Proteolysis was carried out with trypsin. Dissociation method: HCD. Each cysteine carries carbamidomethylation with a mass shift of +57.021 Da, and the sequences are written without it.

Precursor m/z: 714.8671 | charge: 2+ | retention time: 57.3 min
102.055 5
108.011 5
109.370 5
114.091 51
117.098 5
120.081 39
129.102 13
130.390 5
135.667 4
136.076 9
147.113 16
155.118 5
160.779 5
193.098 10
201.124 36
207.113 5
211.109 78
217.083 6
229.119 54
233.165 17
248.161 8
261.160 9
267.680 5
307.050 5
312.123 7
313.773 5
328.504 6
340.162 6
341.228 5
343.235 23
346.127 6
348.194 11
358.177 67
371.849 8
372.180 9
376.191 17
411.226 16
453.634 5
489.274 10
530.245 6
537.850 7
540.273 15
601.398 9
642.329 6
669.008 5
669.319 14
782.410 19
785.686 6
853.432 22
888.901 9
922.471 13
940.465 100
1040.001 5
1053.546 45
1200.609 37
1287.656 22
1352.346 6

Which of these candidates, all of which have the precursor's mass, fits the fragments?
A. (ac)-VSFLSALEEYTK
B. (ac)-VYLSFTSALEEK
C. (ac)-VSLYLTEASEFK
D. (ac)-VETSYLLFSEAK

(ac)-VSFLSALEEYTK, labeled A.

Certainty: 99%
Fragment annotation:
| m/z | ion |
|---|---|
| 102.06 | imm(E) |
| 114.09 | a1 |
| 120.08 | imm(F) |
| 129.10 | y1-H2O |
| 136.08 | imm(Y) |
| 147.11 | y1 |
| 201.12 | a2 |
| 211.11 | b2-H2O |
| 229.12 | b2 |
| 233.17 | internal FL-CO |
| 248.16 | y2 |
| 261.16 | internal FL |
| 348.19 | a3 |
| 358.18 | b3-H2O |
| 372.18 | internal LEE |
| 376.19 | b3 |
| 411.23 | y3 |
| 489.27 | b4 |
| 540.27 | y4 |
| 669.32 | y5 |
| 853.43 | y7 |
| 940.47 | y8 |
| 1053.55 | y9 |
| 1200.61 | y10 |
| 1287.66 | y11 |